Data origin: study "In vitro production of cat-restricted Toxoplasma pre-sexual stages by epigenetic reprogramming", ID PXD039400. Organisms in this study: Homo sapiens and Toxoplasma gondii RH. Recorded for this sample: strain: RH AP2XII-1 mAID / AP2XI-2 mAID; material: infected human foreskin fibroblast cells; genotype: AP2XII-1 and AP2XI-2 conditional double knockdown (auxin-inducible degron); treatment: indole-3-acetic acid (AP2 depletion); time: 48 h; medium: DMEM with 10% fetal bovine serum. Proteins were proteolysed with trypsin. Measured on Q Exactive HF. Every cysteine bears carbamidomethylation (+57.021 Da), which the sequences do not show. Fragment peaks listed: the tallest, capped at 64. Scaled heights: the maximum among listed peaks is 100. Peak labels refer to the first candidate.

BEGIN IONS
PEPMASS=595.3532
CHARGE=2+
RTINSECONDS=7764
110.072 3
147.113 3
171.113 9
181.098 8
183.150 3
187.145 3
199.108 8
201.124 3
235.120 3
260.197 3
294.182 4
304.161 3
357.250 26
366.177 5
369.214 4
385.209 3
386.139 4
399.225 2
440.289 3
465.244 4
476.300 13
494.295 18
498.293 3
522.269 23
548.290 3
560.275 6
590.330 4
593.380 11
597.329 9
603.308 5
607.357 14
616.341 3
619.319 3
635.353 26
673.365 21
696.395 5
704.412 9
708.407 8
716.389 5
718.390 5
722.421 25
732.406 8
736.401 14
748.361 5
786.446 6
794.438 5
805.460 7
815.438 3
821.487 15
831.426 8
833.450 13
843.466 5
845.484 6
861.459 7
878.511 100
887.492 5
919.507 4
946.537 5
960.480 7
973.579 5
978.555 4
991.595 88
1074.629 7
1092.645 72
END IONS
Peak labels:
ion	m/z
y1 +K	147.113
y2 +L	260.197
y3 +P	357.250
y5 +VH	593.380
y6 +E	722.421
y7 +V	821.487
y8 +G	878.511
y9 +L	991.595
y10 +T	1092.645
b2 +PT	199.108
b4 +LG	369.214
b6 +VE	597.329
b7 +V	696.395
b8 +H	833.450
y4-H2O	476.300
y6-H2O	704.412
y9-H2O	973.579
y10-H2O	1074.629
b2-H2O	181.098
b3-H2O	294.182
b8-H2O	815.438
a2	171.113
a8	805.460
int(HP)	235.120
int(EVH)	366.177
int(GVEV)	385.209
int(LGVE)	399.225
int(VEVH)	465.244
imm. H	110.072
Matches:
* PTLGVEVHPLK (prob. 99%)
Modifications: none
Formula: C55H92N14O15
Monoisotopic mass: 1188.6867 Da
Mass error: +4.4 ppm
Matched intensity: 65%
Bond coverage: 10 of 10
Cleavage: one end was not made by the enzyme